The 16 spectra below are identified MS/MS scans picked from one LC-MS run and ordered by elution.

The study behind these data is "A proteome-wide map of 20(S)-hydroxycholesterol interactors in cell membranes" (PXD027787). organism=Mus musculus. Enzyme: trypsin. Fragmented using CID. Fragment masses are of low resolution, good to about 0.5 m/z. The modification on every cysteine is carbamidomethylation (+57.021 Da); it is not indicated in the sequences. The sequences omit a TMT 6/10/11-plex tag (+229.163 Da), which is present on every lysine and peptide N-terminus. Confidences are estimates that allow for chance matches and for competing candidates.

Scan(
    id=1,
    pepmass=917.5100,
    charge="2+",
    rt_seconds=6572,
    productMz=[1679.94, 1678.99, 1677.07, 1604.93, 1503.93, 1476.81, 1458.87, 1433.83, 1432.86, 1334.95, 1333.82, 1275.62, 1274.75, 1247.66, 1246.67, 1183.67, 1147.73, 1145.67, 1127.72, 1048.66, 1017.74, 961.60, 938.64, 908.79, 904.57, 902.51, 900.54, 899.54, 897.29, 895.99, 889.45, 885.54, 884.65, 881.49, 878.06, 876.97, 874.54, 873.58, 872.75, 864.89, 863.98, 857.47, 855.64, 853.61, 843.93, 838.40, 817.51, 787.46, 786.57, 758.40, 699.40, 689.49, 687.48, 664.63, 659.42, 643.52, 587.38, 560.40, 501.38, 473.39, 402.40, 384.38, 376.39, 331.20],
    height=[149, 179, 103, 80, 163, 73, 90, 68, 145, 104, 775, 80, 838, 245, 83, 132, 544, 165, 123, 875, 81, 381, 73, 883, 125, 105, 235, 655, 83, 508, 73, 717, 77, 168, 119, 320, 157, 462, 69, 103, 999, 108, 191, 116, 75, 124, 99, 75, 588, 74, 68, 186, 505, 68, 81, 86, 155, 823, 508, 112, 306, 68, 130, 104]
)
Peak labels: 376.39 [y1 +K], 560.40 [y3 +PS], 689.49 [y4 +E], 817.51 [y5 +Q], 904.57 [y6 +S], 961.60 [y7 +G], 1048.66 [y8 +S], 1147.73 [y9 +V], 1333.82 [y10 +W], 1432.86 [y11 +V], 1503.93 [y12 +A], 331.20 [b1 +T], 402.40 [b2 +A], 501.38 [b3 +V], 687.48 [b4 +W], 786.57 [b5 +V], 873.58 [b6 +S], 1017.74 [b8 +GS], 1145.67 [b9 +Q], 1274.75 [b10 +E], 1458.87 [b12 +PS], 384.38 [b2-H2O], 855.64 [b6-H2O], 1127.72 [b9-H2O], 473.39 [a3], 659.42 [a4], 908.79 [precursor-H2O²⁺], 787.46 [b5+i], 874.54 [b6+i], 1275.62 [b10+i], 1334.95 [y10+i], 1433.83 [y11+i]
Best candidate: TAVWVSGSQEPSK
Match probability: 99%

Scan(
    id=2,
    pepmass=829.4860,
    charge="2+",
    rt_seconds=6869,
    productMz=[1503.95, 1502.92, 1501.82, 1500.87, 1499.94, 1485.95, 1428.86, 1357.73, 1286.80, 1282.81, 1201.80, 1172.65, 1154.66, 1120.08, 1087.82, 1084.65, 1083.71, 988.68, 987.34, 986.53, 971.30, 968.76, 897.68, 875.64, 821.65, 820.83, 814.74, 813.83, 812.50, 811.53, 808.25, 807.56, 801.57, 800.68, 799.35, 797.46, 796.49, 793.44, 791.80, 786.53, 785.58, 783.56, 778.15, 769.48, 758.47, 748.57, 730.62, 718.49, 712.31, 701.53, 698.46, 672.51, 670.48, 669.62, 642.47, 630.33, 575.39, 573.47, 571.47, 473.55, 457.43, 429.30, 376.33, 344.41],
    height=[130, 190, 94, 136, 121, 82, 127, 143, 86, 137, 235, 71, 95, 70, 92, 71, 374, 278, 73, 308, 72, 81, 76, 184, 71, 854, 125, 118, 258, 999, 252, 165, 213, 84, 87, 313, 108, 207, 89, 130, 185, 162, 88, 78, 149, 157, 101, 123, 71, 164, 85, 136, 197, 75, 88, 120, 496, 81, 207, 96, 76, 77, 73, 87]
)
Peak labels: 376.33 [y1 +K], 575.39 [y3 +AQ], 875.64 [y6 +NAD], 988.68 [y7 +L], 1087.82 [y8 +V], 1201.80 [y9 +N], 344.41 [b1 +N], 457.43 [b2 +I], 571.47 [b3 +N], 670.48 [b4 +V], 783.56 [b5 +L], 897.68 [b6 +N], 968.76 [b7 +A], 1083.71 [b8 +D], 1154.66 [b9 +A], 1282.81 [b10 +Q], 672.51 [y4-H2O], 642.47 [a4], 820.83 [precursor-H2O²⁺], 1084.65 [b8+i]
Best candidate: NINVLNADAQK
Match probability: 99%

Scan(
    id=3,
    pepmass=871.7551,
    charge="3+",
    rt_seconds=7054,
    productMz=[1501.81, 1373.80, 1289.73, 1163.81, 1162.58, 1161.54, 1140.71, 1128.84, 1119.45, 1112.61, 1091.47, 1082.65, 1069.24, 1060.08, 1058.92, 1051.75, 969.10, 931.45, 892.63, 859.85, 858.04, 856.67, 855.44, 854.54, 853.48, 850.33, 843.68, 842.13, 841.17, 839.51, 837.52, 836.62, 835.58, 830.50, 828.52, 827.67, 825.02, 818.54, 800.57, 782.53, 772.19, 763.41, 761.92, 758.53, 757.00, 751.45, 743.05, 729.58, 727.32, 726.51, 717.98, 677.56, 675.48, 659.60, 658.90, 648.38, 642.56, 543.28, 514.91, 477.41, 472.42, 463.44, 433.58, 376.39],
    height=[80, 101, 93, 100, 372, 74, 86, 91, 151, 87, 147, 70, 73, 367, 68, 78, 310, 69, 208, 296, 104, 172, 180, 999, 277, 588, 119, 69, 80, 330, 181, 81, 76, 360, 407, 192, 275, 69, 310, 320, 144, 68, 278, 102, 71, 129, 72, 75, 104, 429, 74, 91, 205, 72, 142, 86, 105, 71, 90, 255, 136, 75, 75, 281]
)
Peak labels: 376.39 [y1 +K], 477.41 [y2 +T], 677.56 [y4 +SI], 837.52 [y5 +C], 1112.61 [y7 +FQ], 726.51 [y10²⁺ +PNQ], 761.92 [y11²⁺ +A], 892.63 [y13²⁺ +TC], 830.50 [b5], 931.45 [b6 +T], 1091.47 [b7 +C], 1162.58 [b8 +A], 1373.80 [b10 +PN], 1501.81 [b11 +Q], 751.45 [b11²⁺], 825.02 [b12²⁺ +F], 969.10 [b14²⁺ +QC], 1069.24 [b16²⁺ +SI], 1119.45 [b17²⁺ +T], 659.60 [y4-H2O], 1060.08 [b16-H2O²⁺]
Best candidate: DCPEVTCAPNQFQCSITK
Match probability: 99%

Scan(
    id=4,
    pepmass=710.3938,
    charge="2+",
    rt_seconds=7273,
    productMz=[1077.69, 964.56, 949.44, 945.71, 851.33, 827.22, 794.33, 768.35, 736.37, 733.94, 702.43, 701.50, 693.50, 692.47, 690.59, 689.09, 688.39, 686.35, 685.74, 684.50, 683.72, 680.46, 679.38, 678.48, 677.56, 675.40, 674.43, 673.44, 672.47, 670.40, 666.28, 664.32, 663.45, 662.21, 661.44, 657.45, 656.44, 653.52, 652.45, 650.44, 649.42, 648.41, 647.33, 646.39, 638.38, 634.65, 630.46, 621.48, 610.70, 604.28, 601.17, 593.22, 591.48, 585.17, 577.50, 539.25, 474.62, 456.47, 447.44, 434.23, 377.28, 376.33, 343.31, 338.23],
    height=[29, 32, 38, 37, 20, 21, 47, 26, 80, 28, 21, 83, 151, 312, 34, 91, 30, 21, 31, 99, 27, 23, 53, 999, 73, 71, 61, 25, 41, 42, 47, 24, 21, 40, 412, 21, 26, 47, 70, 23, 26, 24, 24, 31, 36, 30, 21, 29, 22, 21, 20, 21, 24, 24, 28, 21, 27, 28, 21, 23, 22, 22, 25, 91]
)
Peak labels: 736.37 [y6], 851.33 [y7 +D], 964.56 [y8 +I], 1077.69 [y9 +L], 343.31 [b1 +I], 456.47 [b2 +L], 684.50 [b4 +ID], 656.44 [a4], 701.50 [precursor-H2O²⁺]
Best candidate: ILIDVSNNM(ox)R
Match probability: 90%

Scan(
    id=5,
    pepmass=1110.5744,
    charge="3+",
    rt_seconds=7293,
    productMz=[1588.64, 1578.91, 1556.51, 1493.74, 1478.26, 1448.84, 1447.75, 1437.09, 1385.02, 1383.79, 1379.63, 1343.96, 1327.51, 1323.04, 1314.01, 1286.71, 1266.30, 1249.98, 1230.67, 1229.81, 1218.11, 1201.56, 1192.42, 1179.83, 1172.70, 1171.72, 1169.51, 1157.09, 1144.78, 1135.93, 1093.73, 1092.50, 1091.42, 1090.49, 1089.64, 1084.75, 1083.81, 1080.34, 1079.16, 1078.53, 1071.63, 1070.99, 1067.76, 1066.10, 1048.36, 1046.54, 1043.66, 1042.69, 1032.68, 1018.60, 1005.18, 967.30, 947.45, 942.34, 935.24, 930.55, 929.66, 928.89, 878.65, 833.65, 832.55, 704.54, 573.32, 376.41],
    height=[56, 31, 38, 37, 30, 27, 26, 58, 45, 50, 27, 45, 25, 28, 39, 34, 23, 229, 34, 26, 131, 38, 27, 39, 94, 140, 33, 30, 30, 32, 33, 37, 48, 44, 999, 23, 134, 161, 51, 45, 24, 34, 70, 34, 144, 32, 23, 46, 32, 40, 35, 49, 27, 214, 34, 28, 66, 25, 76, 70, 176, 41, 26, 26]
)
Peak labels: 376.41 [y1 +K], 704.54 [y5], 832.55 [y7 +GA], 1018.60 [y9 +AD], 1089.64 [y10 +A], 1447.75 [y13 +PM(ox)N], 967.30 [y15²⁺ +KQ], 1080.34 [y17²⁺ +PE], 1144.78 [y18²⁺ +E], 573.32 [b3 +DVE], 1042.69 [b7], 1171.72 [b8 +E], 942.34 [b12²⁺], 1249.98 [b18²⁺], 833.65 [y7+i], 1043.66 [b7+i], 1090.49 [y10+i], 1172.70 [b8+i], 1448.84 [y13+i]
Best candidate: DVELNELEPEKQPM(ox)NAADGAAAGEK
Match probability: 99%

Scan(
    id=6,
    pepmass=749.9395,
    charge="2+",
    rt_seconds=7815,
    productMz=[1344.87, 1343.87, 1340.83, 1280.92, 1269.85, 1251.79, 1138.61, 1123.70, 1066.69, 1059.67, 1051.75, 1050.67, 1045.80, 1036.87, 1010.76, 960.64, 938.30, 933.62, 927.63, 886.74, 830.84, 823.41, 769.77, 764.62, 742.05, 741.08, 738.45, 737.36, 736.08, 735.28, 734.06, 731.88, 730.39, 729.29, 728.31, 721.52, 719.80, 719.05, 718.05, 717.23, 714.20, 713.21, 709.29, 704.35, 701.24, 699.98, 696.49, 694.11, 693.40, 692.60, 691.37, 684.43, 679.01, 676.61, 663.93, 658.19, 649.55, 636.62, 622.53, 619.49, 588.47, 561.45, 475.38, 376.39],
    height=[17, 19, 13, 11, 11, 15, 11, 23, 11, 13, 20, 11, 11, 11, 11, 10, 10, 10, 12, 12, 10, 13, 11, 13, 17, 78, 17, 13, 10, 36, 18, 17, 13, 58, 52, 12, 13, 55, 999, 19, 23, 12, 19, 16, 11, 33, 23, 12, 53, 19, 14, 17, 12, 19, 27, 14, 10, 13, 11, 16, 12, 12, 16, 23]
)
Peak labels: 376.39 [y1 +K], 693.40 [y4 +GFL], 735.28 [b5], 1123.70 [b9], 741.08 [precursor-H2O²⁺], 736.08 [b5+i]
Best candidate: GSTLM(ox)AGFLK
Match probability: 90%

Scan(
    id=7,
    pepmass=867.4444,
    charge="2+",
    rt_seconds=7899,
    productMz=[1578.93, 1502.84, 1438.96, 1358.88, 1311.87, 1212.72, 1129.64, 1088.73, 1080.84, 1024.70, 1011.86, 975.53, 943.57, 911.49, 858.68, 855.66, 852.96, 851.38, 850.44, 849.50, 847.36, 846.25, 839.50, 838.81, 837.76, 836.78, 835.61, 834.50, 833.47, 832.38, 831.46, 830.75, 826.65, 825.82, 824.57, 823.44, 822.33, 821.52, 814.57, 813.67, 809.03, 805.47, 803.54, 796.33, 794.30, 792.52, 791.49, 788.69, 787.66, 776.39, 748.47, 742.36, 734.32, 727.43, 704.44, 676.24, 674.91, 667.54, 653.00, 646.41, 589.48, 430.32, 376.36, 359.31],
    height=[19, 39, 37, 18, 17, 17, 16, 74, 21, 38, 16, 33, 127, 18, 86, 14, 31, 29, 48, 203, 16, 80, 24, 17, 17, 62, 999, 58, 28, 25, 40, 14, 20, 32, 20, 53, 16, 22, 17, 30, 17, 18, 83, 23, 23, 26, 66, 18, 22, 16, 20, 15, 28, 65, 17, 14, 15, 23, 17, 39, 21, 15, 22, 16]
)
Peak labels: 646.41 [y6], 943.57 [y9 +LAL], 359.31 [b1 +E], 791.49 [b5], 975.53 [b7 +LA], 1088.73 [b8 +L], 1502.84 [b12], 858.68 [precursor-H2O²⁺], 792.52 [b5+i]
Best candidate: EVM(ox)ADLALPMADGR
Match probability: 90%

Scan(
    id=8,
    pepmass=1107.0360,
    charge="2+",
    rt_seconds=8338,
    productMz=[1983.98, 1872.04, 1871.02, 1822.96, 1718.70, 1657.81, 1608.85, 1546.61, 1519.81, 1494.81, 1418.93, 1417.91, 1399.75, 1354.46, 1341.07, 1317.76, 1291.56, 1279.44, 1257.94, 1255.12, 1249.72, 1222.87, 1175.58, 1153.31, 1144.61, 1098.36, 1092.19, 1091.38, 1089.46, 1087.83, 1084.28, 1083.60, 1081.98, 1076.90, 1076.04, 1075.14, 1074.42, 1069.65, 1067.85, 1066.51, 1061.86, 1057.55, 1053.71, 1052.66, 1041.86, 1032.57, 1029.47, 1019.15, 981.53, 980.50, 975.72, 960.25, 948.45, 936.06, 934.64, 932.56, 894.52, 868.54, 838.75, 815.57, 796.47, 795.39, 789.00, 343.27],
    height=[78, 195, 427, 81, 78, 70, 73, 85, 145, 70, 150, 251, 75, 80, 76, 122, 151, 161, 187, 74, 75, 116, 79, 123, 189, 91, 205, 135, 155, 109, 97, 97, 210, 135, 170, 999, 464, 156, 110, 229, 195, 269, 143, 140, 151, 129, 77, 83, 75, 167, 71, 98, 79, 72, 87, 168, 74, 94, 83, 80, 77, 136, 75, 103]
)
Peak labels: 795.39 [y6], 894.52 [y7 +V], 1057.55 [y8 +Y], 1144.61 [y9 +S], 1417.91 [y11 +CL], 1546.61 [y12 +E], 1871.02 [y15 +PVQ], 936.06 [y15²⁺], 343.27 [b1 +L], 1069.65 [b7], 1519.81 [b11], 1399.75 [y11-H2O], 1657.81 [y13-NH3], 1052.66 [b7-NH3], 1041.86 [a7], 1098.36 [precursor-H2O²⁺], 1872.04 [y15+i]
Best candidate: LPVQECLSYVTCAQCR
Match probability: 99%

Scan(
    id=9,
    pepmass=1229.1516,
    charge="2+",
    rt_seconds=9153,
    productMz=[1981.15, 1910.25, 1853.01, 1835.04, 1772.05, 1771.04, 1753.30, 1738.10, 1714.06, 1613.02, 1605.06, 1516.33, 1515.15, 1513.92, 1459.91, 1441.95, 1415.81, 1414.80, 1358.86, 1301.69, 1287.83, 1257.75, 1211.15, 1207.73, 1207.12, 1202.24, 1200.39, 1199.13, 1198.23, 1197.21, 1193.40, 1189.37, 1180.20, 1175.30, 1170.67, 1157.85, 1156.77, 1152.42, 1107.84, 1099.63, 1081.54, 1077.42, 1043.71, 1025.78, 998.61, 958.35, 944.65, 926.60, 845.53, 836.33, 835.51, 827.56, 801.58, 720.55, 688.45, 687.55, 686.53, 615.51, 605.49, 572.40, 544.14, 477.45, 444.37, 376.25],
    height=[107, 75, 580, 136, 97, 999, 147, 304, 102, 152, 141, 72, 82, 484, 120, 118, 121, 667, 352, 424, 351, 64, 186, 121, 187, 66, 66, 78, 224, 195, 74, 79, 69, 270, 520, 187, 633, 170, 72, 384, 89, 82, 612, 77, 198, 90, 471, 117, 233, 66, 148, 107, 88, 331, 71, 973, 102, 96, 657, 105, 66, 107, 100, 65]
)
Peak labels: 376.25 [y1 +K], 477.45 [y2 +T], 605.49 [y4 +GA], 720.55 [y5 +D], 835.51 [y6 +D], 998.61 [y7 +Y], 1099.63 [y8 +T], 1170.67 [y9 +A], 1301.69 [y10 +M], 1414.80 [y11 +L], 1513.92 [y12 +V], 1613.02 [y13 +V], 1714.06 [y14 +T], 1771.04 [y15 +G], 444.37 [b2 +TI], 572.40 [b3 +Q], 687.55 [b4 +D], 845.53 [b6 +GT], 944.65 [b7 +V], 1043.71 [b8 +V], 1156.77 [b9 +L], 1287.83 [b10 +M], 1358.86 [b11 +A], 1459.91 [b12 +T], 1738.10 [b14 +YD], 1853.01 [b15 +D], 1981.15 [b17 +GA], 827.56 [b6-H2O], 926.60 [b7-H2O], 1025.78 [b8-H2O], 1441.95 [b12-H2O], 1605.06 [b13-H2O], 1835.04 [b15-H2O], 688.45 [b4+i], 836.33 [y6+i], 1157.85 [b9+i], 1415.81 [y11+i], 1772.05 [y15+i]
Best candidate: TIQDGTVVLMATYDDGATK
Match probability: 99%

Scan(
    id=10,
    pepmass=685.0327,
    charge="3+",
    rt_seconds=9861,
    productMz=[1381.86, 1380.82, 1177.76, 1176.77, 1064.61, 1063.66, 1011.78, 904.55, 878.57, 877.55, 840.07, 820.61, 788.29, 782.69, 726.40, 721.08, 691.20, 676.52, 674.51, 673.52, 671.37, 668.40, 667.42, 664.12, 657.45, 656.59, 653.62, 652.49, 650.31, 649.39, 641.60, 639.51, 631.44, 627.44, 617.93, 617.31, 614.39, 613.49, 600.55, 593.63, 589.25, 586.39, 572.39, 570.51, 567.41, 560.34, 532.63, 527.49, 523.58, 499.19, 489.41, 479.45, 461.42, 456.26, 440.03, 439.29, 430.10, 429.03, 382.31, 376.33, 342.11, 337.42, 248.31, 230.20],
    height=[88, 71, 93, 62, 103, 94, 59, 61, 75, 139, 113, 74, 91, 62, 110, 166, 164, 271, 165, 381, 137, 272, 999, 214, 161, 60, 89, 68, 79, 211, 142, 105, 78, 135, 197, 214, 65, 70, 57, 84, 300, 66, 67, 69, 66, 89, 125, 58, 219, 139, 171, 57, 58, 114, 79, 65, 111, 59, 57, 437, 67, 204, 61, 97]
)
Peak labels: 376.33 [y1 +K], 673.52 [y4 +PAE], 337.42 [y4²⁺], 820.61 [y5 +M(ox)], 877.55 [y6 +G], 439.29 [y6²⁺], 1063.66 [b8], 532.63 [b8²⁺], 1176.77 [b9 +I], 589.25 [b9²⁺], 617.31 [b10²⁺ +G], 1380.82 [b11 +M(ox)], 691.20 [b11²⁺], 656.59 [y4-NH3], 523.58 [b8-H2O²⁺], 674.51 [y4+i], 878.57 [y6+i]
Best candidate: GVDWFASAIGM(ox)PAEK
Match probability: 90%

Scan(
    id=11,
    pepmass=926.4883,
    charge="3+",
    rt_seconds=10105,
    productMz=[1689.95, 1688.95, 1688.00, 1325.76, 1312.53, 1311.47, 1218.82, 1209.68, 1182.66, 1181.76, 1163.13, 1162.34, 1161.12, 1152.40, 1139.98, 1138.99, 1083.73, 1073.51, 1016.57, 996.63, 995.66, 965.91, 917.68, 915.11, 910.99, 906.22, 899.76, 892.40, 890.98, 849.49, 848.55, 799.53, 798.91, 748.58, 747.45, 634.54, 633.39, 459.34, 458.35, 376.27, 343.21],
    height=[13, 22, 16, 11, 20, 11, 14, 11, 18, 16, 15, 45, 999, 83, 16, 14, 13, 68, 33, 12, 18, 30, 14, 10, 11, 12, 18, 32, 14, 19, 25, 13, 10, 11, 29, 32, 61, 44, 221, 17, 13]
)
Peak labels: 633.39 [y3 +PCK], 747.45 [y4 +N], 848.55 [y5 +T], 458.35 [b2 +LD], 892.40 [b13²⁺], 965.91 [b14²⁺ +F], 1073.51 [b16²⁺ +TN], 1152.40 [y17-NH3²⁺], 459.34 [b2+i], 634.54 [y3+i], 748.58 [y4+i]
Best candidate: LDPPNRPETSFLWFTNPCK
Match probability: 90%

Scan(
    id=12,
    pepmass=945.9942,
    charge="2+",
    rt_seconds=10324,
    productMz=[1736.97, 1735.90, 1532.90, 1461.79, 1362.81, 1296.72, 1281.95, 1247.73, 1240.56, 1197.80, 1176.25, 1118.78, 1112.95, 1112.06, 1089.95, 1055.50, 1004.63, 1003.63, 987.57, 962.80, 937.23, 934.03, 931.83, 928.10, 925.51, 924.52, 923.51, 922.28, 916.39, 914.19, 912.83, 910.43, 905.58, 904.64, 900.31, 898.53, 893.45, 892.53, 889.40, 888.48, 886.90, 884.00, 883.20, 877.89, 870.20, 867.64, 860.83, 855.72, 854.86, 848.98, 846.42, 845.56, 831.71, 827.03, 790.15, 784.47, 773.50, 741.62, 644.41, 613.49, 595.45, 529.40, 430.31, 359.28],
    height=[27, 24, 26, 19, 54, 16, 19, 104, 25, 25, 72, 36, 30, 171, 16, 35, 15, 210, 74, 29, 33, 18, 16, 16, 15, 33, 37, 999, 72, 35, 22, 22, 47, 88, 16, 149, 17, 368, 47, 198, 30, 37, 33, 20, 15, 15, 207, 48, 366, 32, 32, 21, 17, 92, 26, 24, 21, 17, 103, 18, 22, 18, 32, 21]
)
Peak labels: 595.45 [y4], 904.64 [y7 +PLV], 1003.63 [y8 +V], 1118.78 [y9 +D], 1247.73 [y10 +E], 1362.81 [y11 +D], 1532.90 [y13 +AV], 359.28 [b1 +E], 430.31 [b2 +A], 529.40 [b3 +V], 644.41 [b4 +D], 773.50 [b5 +E], 888.48 [b6 +D], 987.57 [b7 +V], 1197.80 [b9 +PL], 1296.72 [b10 +V], 937.23 [precursor-H2O²⁺], 889.40 [b6+i], 905.58 [y7+i], 1004.63 [y8+i]
Best candidate: EAVDEDVPLVSFWR
Match probability: 99%

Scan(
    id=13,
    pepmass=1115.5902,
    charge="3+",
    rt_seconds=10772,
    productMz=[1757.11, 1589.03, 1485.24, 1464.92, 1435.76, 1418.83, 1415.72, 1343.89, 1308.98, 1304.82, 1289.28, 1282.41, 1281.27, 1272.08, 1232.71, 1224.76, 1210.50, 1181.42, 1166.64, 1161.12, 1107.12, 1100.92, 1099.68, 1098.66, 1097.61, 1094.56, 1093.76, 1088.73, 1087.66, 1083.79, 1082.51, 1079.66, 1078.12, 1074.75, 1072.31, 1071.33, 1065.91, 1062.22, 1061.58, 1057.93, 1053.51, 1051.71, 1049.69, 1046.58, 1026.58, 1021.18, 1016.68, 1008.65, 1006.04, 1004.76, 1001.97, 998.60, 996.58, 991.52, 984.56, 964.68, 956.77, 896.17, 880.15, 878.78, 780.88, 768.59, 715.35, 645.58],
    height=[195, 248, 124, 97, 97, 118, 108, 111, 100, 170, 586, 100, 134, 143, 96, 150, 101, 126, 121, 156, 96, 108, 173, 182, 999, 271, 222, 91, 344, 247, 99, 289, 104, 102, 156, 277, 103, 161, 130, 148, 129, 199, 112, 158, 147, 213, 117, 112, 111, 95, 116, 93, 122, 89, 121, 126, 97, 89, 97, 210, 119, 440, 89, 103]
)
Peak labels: 768.59 [y5], 984.56 [y7 +SE], 1304.82 [y9 +CC], 1757.11 [y13], 1078.12 [y17²⁺], 1418.83 [b11], 1589.03 [b13 +GL], 1021.18 [b17²⁺], 1181.42 [b19²⁺ +CC], 1224.76 [b20²⁺ +S], 1289.28 [b21²⁺ +E], 1435.76 [b24²⁺ +PPV]
Best candidate: VNGEVPHLDLDGLPEIICCSEPPVVK
Match probability: 90%

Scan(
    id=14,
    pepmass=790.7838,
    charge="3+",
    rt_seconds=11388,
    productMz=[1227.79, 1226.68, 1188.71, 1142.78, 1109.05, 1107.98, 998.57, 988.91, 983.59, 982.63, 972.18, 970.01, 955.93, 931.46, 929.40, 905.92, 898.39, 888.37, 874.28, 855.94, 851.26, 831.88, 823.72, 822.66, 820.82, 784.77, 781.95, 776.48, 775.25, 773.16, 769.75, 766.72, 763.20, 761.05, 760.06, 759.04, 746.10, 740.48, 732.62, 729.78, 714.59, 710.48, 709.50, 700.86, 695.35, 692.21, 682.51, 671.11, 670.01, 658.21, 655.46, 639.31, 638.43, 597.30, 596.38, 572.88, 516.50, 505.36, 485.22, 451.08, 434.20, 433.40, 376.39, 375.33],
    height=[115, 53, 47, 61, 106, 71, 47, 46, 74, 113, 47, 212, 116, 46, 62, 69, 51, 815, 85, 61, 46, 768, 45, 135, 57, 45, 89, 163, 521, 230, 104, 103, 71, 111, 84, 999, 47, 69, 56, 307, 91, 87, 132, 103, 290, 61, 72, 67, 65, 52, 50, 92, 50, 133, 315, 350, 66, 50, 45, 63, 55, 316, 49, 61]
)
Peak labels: 433.40 [y2 +GK], 596.38 [y3 +Y], 709.50 [y4 +L], 982.63 [y6 +CL], 1226.68 [y8 +ML], 572.88 [b6²⁺], 638.43 [b7²⁺ +M], 695.35 [b8²⁺ +L], 775.25 [b9²⁺ +C], 831.88 [b10²⁺ +L], 888.37 [b11²⁺ +L], 970.01 [b12²⁺ +Y], 822.66 [y5 or b10-H2O²⁺], 434.20 [y2+i], 597.30 [y3+i], 983.59 [y6+i]
Best candidate: AKLEEDMLCLLYGK
Match probability: 99%

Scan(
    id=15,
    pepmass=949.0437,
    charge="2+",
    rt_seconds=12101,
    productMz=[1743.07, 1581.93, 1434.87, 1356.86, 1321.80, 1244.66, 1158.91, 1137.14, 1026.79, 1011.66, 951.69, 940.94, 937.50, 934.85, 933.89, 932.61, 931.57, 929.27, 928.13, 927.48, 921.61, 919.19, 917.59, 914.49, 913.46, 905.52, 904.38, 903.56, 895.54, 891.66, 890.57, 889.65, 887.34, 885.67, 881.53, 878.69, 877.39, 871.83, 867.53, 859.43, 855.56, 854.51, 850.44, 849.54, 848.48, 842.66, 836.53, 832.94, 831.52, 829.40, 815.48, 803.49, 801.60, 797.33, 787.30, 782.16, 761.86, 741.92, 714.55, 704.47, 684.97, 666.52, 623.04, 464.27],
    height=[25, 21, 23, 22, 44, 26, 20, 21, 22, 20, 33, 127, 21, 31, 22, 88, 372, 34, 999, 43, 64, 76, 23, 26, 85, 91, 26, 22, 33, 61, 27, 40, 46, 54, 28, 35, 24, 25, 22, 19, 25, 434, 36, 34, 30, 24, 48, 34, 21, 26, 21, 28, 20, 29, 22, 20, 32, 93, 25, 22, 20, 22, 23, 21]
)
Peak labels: 881.53 [y8], 464.27 [b2 +SF], 887.34 [b5 +IFY], 1356.86 [b9], 859.43 [a5], 940.94 [precursor-NH3²⁺]
Best candidate: SFIFYENLLLGVPR
Match probability: 90%

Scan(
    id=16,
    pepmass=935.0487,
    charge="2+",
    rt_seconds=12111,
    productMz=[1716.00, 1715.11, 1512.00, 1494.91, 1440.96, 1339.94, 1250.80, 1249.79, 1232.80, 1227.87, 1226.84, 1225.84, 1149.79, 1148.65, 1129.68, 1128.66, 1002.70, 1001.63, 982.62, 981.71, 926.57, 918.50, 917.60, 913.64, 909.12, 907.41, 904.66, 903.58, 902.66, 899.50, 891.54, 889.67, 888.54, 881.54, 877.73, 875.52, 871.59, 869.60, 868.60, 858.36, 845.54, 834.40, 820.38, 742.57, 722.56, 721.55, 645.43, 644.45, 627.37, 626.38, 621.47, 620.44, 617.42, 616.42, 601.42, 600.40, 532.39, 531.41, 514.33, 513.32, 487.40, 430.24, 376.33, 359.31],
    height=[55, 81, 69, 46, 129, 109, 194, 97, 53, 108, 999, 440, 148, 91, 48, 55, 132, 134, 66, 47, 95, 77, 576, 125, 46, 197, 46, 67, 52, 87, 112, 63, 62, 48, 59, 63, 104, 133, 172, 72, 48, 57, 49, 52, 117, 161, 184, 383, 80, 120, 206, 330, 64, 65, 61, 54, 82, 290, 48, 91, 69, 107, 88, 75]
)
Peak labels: 376.33 [y1 +K], 620.44 [y3 +PF], 721.55 [y4 +T], 868.60 [y5 +F], 981.71 [y6 +L], 1128.66 [y7 +F], 1225.84 [y8 +P], 430.24 [b2 +EA], 531.41 [b3 +T], 644.45 [b4 +L], 888.54 [b6 +PF], 1001.63 [b7 +L], 1148.65 [b8 +F], 1249.79 [b9 +T], 513.32 [b3-H2O], 626.38 [b4-H2O], 871.59 [b6-NH3], 616.42 [a4], 532.39 [b3+i], 645.43 [b4+i], 1129.68 [y7+i]
Best candidate: EATLPFLFTPFK
Match probability: 99%